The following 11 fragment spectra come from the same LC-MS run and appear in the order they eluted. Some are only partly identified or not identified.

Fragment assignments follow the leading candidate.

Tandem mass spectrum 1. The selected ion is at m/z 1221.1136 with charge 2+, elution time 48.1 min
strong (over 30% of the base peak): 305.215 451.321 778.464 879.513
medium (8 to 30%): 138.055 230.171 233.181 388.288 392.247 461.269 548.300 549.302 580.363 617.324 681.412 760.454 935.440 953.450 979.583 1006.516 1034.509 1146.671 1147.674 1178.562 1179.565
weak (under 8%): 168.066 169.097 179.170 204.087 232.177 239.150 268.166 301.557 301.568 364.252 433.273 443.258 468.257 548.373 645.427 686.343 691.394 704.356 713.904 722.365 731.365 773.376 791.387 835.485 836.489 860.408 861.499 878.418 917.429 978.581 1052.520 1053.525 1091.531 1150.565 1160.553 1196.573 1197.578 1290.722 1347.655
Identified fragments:
  169.097 int. PA
  268.166 int. PAV
  305.215 tag ion
  364.252 a1
  392.247 b1
  451.321 y1
  461.269 b2-H3PO4
  548.300 b3-H3PO4
  549.302 b3-H3PO4 isotope
  580.363 y2
  681.412 y3
  722.365 b5-H3PO4
  760.454 y4-H2O
  778.464 y4
  861.499 y5-H2O
  879.513 y5
  953.450 b8-H3PO4
  978.581 y6
  979.583 y6 isotope
  1052.520 b9-H3PO4
  1053.525 b9-H3PO4 isotope
  1146.671 y8
  1147.674 y8 isotope
  1196.573 b11-H3PO4
  1197.578 b11-H3PO4 isotope
  1290.722 y10
Plausible peptides:
#1 [TMTpro]-SS[Phospho]SSSSSGVGSPAVTPTEK[TMTpro] as its M+1 isotope, less likely
#2 [TMTpro]-SSS[Phospho]SSSSGVGSPAVTPTEK[TMTpro] as its M+1 isotope, less likely
#3 [TMTpro]-SSSSS[Phospho]SSGVGSPAVTPTEK[TMTpro] as its M+1 isotope, less likely
#4 [TMTpro]-SSSS[Phospho]SSSGVGSPAVTPTEK[TMTpro] as its M+1 isotope, less likely
The peaks do not settle the modification site.
Observed mass: 2440.213 Da (M+1 peak)

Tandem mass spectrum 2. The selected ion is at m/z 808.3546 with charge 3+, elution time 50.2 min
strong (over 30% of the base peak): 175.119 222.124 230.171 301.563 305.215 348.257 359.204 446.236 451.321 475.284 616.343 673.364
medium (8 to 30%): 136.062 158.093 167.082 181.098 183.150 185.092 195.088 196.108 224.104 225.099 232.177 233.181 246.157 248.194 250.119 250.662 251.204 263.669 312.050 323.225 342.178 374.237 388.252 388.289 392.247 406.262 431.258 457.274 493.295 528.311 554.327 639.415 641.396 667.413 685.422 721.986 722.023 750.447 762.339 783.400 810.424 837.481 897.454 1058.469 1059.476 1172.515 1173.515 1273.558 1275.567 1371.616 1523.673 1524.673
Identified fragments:
  158.093 y1-NH3
  175.119 y1
  305.215 tag ion
  342.178 y3-NH3
  359.204 y3
  406.262 b1
  446.236 y4
  475.284 b2-H3PO4
  616.343 y6
  673.364 y7
  685.422 b4-H3PO4
  783.400 b4
  810.424 y8
  897.454 y9
  1058.469 y10
  1059.476 y10 isotope
  1172.515 y11
  1173.515 y11 isotope
  1273.558 y12
Plausible peptides:
#1 [+304.2071]-TS[+79.9663]PLTS[+79.9663]PTNC[+58.0055]SHGGLSPSR as its M+2 isotope, more likely than not
#2 [+304.2071]-TS[+79.9663]PLT[+79.9663]SPTNC[+58.0055]SHGGLSPSR as its M+2 isotope, less likely
The peaks do not settle the modification site.
Organism: Mus musculus; Observed mass: 2422.042 Da (M+2 peak)

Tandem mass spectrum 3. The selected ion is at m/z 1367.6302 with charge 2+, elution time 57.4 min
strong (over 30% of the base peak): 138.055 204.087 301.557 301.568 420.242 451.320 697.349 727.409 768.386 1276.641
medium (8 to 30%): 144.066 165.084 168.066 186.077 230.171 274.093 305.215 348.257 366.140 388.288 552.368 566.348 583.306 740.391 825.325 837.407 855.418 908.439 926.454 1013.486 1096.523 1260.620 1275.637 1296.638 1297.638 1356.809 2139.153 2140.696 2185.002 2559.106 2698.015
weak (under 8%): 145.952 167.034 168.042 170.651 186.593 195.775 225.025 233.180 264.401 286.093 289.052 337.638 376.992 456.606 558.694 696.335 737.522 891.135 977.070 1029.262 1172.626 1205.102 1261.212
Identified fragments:
  305.215 tag ion
  420.242 b1
  451.320 y1
  566.348 y2
  583.306 b2
  697.349 b3
  740.391 a4
  768.386 b4
  837.407 b5-H2O
  855.418 b5
  908.439 b6-H2O
  926.454 b6
  1013.486 b7
  1096.523 b8-H2O
  1275.637 y9-CH4SO
  1276.641 y9-CH4SO isotope
  1296.638 b10-H3PO4
  1297.638 b10-H3PO4 isotope
Plausible peptides:
#1 [TMTpro]-DYNASASTIS[Phospho]PPSSM[Oxidation]EEDK[TMTpro] as its M+1 isotope, about even
#2 [TMTpro]-DYNASASTISPPSS[Phospho]M[Oxidation]EEDK[TMTpro] as its M+1 isotope, less likely
#3 [TMTpro]-DYNASAST[Phospho]ISPPSSM[Oxidation]EEDK[TMTpro] as its M+1 isotope, less likely
#4 [TMTpro]-DYNASASTISPPS[Phospho]SM[Oxidation]EEDK[TMTpro] as its M+1 isotope, less likely
The peaks do not settle the modification site.
Organism: Mus musculus; Observed mass: 2733.246 Da (M+1 peak)

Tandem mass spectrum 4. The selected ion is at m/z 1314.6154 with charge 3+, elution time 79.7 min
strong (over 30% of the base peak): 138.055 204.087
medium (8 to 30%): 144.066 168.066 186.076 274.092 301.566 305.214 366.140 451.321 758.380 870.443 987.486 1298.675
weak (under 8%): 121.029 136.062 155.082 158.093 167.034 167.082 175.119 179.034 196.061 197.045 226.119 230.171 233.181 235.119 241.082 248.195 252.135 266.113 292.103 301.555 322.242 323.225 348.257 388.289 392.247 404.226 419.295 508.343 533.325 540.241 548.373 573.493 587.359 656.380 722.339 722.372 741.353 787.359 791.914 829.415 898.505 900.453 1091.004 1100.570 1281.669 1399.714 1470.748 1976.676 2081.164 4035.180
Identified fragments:
  158.093 y1-NH3
  175.119 y1
  305.214 tag ion
  404.226 y4
  587.359 b3-H3PO4
  741.353 y8-NH3
  758.380 y8
  829.415 y9
  900.453 y10
  987.486 y11
  1100.570 y12
  1298.675 y14
  1399.714 y15
  1470.748 y16
Plausible peptides:
#1 [TMTpro]-RGS[Phospho]SLEEM[Oxidation]TGVSAGVEGS[Phospho]QQATPTLSAAPAGEAGTR as its M+1 isotope, less likely
#2 [TMTpro]-RGS[Phospho]SLEEM[Oxidation]TGVS[Phospho]AGVEGSQQATPTLSAAPAGEAGTR as its M+1 isotope, less likely
#3 [TMTpro]-RGSSLEEM[Oxidation]TGVS[Phospho]AGVEGS[Phospho]QQATPTLSAAPAGEAGTR as its M+1 isotope, less likely
#4 [TMTpro]-RGSSLEEM[Oxidation]T[Phospho]GVSAGVEGS[Phospho]QQATPTLSAAPAGEAGTR as its M+1 isotope, less likely
The peaks do not settle the modification site.
Observed mass: 3940.824 Da (M+1 peak)

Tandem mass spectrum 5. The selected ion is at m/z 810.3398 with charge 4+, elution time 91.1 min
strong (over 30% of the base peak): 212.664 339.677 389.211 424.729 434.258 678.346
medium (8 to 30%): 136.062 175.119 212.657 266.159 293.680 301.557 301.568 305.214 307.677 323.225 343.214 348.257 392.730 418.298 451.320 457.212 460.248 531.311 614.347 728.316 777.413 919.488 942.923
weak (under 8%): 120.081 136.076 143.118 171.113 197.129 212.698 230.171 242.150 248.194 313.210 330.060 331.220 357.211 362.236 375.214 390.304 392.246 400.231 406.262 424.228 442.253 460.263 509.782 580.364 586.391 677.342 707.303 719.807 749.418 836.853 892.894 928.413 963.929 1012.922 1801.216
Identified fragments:
  175.119 y1
  242.150 int. VAA
  305.214 tag ion
  313.210 y2-H2O
  331.220 y2
  357.211 int. AALT
  406.262 a1
  434.258 b1
  442.253 y3-H2O
  460.263 y3
  531.311 b2
  614.347 b3-CH4SO
  678.346 b3
  749.418 a4
  777.413 b4
  919.488 b6
Plausible peptides:
#1 [TMTpro]-EPM[Oxidation]VAAVAALTDARDS[Phospho]DS[Phospho]S[Phospho]DTDERR, less likely
#2 [TMTpro]-EPM[Oxidation]VAAVAALTDARDSDS[Phospho]S[Phospho]DT[Phospho]DERR, less likely
#3 [TMTpro]-EPM[Oxidation]VAAVAALTDARDS[Phospho]DS[Phospho]SDT[Phospho]DERR, less likely
#4 [TMTpro]-EPM[Oxidation]VAAVAALTDARDS[Phospho]DSS[Phospho]DT[Phospho]DERR, less likely
The peaks do not settle the modification site.
Observed mass: 3237.330 Da

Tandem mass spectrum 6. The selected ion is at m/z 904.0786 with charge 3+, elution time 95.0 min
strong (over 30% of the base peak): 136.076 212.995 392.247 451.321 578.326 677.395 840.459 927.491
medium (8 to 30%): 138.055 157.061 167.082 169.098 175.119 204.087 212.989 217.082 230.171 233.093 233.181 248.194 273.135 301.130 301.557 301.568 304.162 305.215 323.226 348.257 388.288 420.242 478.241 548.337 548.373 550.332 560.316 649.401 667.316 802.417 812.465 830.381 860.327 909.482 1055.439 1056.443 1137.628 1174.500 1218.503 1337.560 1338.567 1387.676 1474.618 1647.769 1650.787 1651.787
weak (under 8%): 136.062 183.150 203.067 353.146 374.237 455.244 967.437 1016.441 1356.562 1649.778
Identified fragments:
  136.076 imm Y
  169.098 int. PA
  203.067 int. SD
  217.082 y2-H2O
  273.135 int. HY-CO
  301.130 int. HY
  305.215 tag ion
  392.247 b1
  478.241 int. YSAR
  550.332 a2
  560.316 b2-H2O
  578.326 b2
  649.401 a3
  677.395 b3
  812.465 a4
  840.459 b4
  860.327 y9-H3PO4
  909.482 b5-H2O
  927.491 b5
  1137.628 b7
  1174.500 y12-H3PO4
  1337.560 y13-H3PO4
  1338.567 y13-H3PO4 isotope
  1474.618 y14-H3PO4
Plausible peptides:
#1 [TMTpro]-SWVYSPLHYSARPAS[Phospho]DGESDT as its M+1 isotope, more likely than not
#2 [TMTpro]-SWVYSPLHYS[Phospho]ARPASDGESDT as its M+1 isotope, less likely
#3 [TMTpro]-SWVYSPLHYSARPASDGES[Phospho]DT as its M+1 isotope, less likely
The peaks do not settle the modification site.
Organism: Mus musculus; Observed mass: 2709.214 Da (M+1 peak)

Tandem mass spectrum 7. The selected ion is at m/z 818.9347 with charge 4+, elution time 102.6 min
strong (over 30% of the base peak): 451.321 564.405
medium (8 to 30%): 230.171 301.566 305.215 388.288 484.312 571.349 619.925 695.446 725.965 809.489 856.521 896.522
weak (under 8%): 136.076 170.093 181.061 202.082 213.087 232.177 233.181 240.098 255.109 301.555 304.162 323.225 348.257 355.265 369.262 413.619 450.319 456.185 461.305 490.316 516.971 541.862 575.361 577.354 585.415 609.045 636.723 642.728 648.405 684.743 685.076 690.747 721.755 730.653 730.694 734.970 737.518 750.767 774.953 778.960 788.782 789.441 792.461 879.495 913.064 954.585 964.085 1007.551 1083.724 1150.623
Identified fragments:
  202.082 int. SN
  213.087 int. PD
  305.215 tag ion
  369.262 b1++
  451.321 y1
  516.971 b5+++
  564.405 y2
  585.415 b2++
  619.925 b3-H3PO4++
  695.446 y3
  725.965 b5-H3PO4++
  737.518 b1
  774.953 b5++
  792.461 y4-NH3
  809.489 y4
  856.521 b7-H3PO4++
  879.495 y5-NH3
  896.522 y5
  913.064 b8-H3PO4++
  1007.551 y6-NH3
  1150.623 y8-H3PO4
Plausible peptides:
#1 [TMTpro]-K[TMTpro]K[TMTpro]S[Phospho]PDFNLTGS[Phospho]QSNMLK[TMTpro] as its M+1 isotope, more likely than not
#2 [TMTpro]-K[TMTpro]K[TMTpro]S[Phospho]PDFNLT[Phospho]GSQSNMLK[TMTpro] as its M+1 isotope, less likely
The peaks do not settle the modification site.
Organism: Mus musculus; Observed mass: 3271.710 Da (M+1 peak)

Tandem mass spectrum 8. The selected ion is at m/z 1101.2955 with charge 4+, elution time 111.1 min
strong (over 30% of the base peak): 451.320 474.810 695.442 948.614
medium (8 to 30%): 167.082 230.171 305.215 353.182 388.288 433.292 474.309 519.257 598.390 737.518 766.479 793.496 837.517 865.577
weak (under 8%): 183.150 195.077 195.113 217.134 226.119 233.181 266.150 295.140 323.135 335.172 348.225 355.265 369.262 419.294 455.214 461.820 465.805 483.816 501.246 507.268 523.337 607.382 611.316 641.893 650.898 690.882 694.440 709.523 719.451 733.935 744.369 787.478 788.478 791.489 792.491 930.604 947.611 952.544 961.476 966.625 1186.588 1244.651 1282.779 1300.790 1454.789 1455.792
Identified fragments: no assignments
Plausible peptides: unassigned
Observed mass: 4401.153 Da

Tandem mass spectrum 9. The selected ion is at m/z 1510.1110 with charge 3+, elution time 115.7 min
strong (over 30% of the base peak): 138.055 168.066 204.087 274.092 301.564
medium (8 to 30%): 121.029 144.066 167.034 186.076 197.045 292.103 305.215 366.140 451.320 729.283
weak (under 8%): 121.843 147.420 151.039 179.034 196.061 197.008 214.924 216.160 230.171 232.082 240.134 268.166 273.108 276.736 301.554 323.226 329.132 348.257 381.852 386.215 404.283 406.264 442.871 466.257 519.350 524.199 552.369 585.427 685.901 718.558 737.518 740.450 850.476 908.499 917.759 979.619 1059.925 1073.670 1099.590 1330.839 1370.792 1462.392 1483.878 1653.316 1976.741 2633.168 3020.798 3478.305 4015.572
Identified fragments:
  305.215 tag ion
  451.320 y1
  552.369 y2
  685.901 b7++
  737.518 b1
  740.450 y4
  850.476 b10++
  908.499 y6-NH3
  979.619 b4
  1099.590 y8
  1370.792 b7
  1483.878 b8
Plausible peptides:
#1 [TMTpro]-K[TMTpro]AGNLYDISEDNS[Phospho]LQELDQPAAPVAVSSNASTTK[TMTpro] as its M+2 isotope, about even
#2 [TMTpro]-K[TMTpro]AGNLYDISEDNSLQELDQPAAPVAVS[Phospho]SNASTTK[TMTpro] as its M+2 isotope, less likely
#3 [TMTpro]-K[TMTpro]AGNLYDISEDN[Deamidated]S[Phospho]LQELDQPAAPVAVSSNASTTK[TMTpro] as its M+1 isotope, less likely
#4 [TMTpro]-K[TMTpro]AGNLYDISEDNSLQELDQPAAPVAVSS[Phospho]NASTTK[TMTpro] as its M+2 isotope, less likely
Observed mass: 4527.311 Da (M+2 peak)

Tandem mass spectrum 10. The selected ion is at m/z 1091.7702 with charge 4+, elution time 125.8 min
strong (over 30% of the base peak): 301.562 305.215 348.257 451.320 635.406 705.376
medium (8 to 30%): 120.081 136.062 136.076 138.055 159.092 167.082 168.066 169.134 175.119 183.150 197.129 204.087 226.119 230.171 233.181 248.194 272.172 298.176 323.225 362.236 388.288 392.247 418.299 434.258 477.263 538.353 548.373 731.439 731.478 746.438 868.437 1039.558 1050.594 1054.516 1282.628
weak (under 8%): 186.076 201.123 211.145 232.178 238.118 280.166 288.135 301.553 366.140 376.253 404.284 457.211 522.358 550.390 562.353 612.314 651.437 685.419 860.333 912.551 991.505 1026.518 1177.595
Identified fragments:
  136.076 imm Y
  159.092 imm W
  280.166 int. PIS-H2O
  298.176 int. PIS
  305.215 tag ion
  362.236 b1
  451.320 y1
  477.263 b2
  538.353 y2
  562.353 a3
  612.314 int. PVTWQ
  635.406 y3
  705.376 b4
  746.438 y4-NH3
  868.437 b5
  1026.518 a6
  1050.594 y6
  1054.516 b6
  1282.628 b8
Plausible peptides:
#1 [TMTpro]-GDLDYWLDPATWHS[Phospho]RETS[Phospho]PISSHPVTWQPSK[TMTpro] as its M+2 isotope, less likely
#2 [TMTpro]-GDLDYWLDPATWHSRETS[Phospho]PISS[Phospho]HPVTWQPSK[TMTpro] as its M+2 isotope, less likely
#3 [TMTpro]-GDLDYWLDPATWHSRETS[Phospho]PIS[Phospho]SHPVTWQPSK[TMTpro] as its M+2 isotope, less likely
#4 [TMTpro]-GDLDYWLDPATWHSRET[Phospho]S[Phospho]PISSHPVTWQPSK[TMTpro] as its M+2 isotope, less likely
The peaks do not settle the modification site.
Observed mass: 4363.052 Da (M+2 peak)

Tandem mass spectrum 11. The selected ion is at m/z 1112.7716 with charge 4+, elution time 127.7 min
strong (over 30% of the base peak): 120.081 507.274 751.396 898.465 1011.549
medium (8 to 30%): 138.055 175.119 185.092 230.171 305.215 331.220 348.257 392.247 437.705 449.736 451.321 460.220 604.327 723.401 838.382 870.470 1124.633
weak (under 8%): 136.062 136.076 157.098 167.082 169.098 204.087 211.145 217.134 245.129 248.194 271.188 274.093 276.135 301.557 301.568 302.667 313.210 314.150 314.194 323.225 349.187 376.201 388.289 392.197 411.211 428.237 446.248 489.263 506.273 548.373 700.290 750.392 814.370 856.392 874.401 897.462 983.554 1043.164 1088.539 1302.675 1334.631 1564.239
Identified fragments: no assignments
Plausible peptides: no confident match
Observed mass: 4447.057 Da

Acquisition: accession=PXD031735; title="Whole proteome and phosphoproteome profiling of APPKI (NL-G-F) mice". Organism of origin: Mus musculus. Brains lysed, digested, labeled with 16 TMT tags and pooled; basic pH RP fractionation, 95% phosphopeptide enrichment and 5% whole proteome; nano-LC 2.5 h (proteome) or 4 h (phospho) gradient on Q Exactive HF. The protein sample was treated with trypsin for digestion. Note that the data were acquired on Q Exactive HF with HCD fragmentation.